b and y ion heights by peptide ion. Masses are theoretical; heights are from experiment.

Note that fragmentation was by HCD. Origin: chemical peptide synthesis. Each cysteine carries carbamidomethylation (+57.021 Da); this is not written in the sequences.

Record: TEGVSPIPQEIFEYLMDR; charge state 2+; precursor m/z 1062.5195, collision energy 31
175.12(12%) <y1>
231.10(19%) <b2>
288.12(29%) <b3>
290.15(2%) <y2>
387.19(6%) <b4>
421.19(5%) <y3>
474.22(6%) <b5>
534.27(5%) <y4>
571.27(5%) <b6>
684.36(5%) <b7>
697.33(12%) <y5>
720.85(27%) <y11²⁺>
777.39(2%) <y12²⁺>
826.38(6%) <y6>
869.43(1%) <y14²⁺>
973.44(15%) <y7>
1086.53(11%) <y8>
1215.57(12%) <y9>
1343.63(5%) <y10>
1427.71(2%) <b13>
1440.68(100%) <y11>
1553.77(4%) <y12>
1650.82(32%) <y13>
1737.85(15%) <y14>

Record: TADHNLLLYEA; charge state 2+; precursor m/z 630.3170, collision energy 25
219.10(17%) <y2>
382.16(23%) <y3>
383.20(2%) <b7²⁺>
439.74(10%) <b8²⁺>
495.24(5%) <y4>
521.27(13%) <b9²⁺>
539.22(3%) <b5>
585.79(7%) <b10²⁺>
608.33(1%) <y5>
652.30(13%) <b6>
765.39(42%) <b7>
878.47(100%) <b8>
1041.54(54%) <b9>
1170.58(2%) <b10>

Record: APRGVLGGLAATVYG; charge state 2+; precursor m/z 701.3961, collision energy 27
239.10(100%) <y2>
338.17(15%) <y3>
411.25(44%) <b9²⁺>
439.22(4%) <y4>
446.77(100%) <b10²⁺>
481.29(11%) <b5>
482.29(63%) <b11²⁺>
532.81(81%) <b12²⁺>
582.35(22%) <b13²⁺>
594.37(15%) <b6>
651.39(4%) <b7>
663.88(11%) <b14²⁺>
708.42(11%) <b8>
821.50(41%) <b9>
892.54(30%) <b10>
963.57(37%) <b11>
1020.57(7%) <y11>
1064.62(41%) <b12>
1163.69(74%) <b13>

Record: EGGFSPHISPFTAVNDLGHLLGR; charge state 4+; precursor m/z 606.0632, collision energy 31
175.12(11%) <y1>
187.07(7%) <b2>
218.13(3%) <y6³⁺>
232.14(29%) <y2>
244.09(5%) <b3>
298.19(13%) <y5²⁺>
326.70(10%) <y6²⁺>
345.22(35%) <y3>
365.21(3%) <y10³⁺>
383.24(28%) <y7²⁺>
422.57(5%) <y12³⁺>
440.75(14%) <y8²⁺>
458.31(32%) <y4>
497.78(72%) <y9²⁺>
503.94(18%) <y14³⁺>
547.31(92%) <y10²⁺>
582.83(83%) <y11²⁺>
595.37(23%) <y5>
616.34(26%) <y17³⁺>
633.35(100%) <y12²⁺>
648.69(25%) <y18³⁺>
652.39(87%) <y6>
677.70(8%) <y19³⁺>
706.89(21%) <y13²⁺>
745.73(10%) <y21³⁺>
755.41(32%) <y14²⁺>
764.73(9%) <y22³⁺>
765.47(30%) <y7>
798.93(29%) <y15²⁺>
855.47(10%) <y16²⁺>
880.50(26%) <y8>
994.54(57%) <y9>
1093.61(16%) <y10>
1164.65(8%) <y11>
1265.70(6%) <y12>

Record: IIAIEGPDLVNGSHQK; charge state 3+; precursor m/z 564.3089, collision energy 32
147.11(14%) <y1>
227.18(100%) <b2>
275.17(15%) <y2>
298.21(49%) <b3>
335.67(3%) <y6²⁺>
385.20(2%) <y7²⁺>
411.30(4%) <b4>
412.23(17%) <y3>
441.74(7%) <y8²⁺>
499.26(11%) <y4>
540.34(2%) <b5>
547.78(49%) <y10²⁺>
556.28(35%) <y5>
576.29(95%) <y11²⁺>
640.82(65%) <y12²⁺>
670.33(96%) <y6>
697.36(28%) <y13²⁺>
708.88(2%) <b14²⁺>
732.88(59%) <y14²⁺>
769.40(59%) <y7>
789.42(8%) <y15²⁺>
809.44(7%) <b8>
882.48(21%) <y8>
922.52(2%) <b9>
997.51(12%) <y9>
1094.56(28%) <y10>
1151.58(42%) <y11>
1280.62(22%) <y12>
1393.71(1%) <y13>

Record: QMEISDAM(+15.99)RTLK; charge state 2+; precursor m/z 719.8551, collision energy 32
147.11(37%) <y1>
260.11(53%) <b2>
260.20(12%) <y2>
361.24(7%) <y3>
368.21(3%) <y6²⁺>
389.15(61%) <b3>
469.24(14%) <y8²⁺>
502.23(8%) <b4>
517.35(14%) <y4>
525.78(14%) <y9²⁺>
590.31(19%) <y10²⁺>
646.80(19%) <b11²⁺>
655.83(17%) <y11²⁺>
664.38(8%) <y5>
735.42(47%) <y6>
850.45(25%) <y7>
937.48(100%) <y8>
1050.56(39%) <y9>
1179.60(51%) <y10>

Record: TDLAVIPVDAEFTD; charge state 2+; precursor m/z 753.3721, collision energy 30
134.04(6%) <y1>
217.08(18%) <b2>
235.09(44%) <y2>
330.17(46%) <b3>
382.16(9%) <y3>
401.20(97%) <b4>
500.27(100%) <b5>
613.36(26%) <b6>
893.39(72%) <y8>
1006.47(17%) <y9>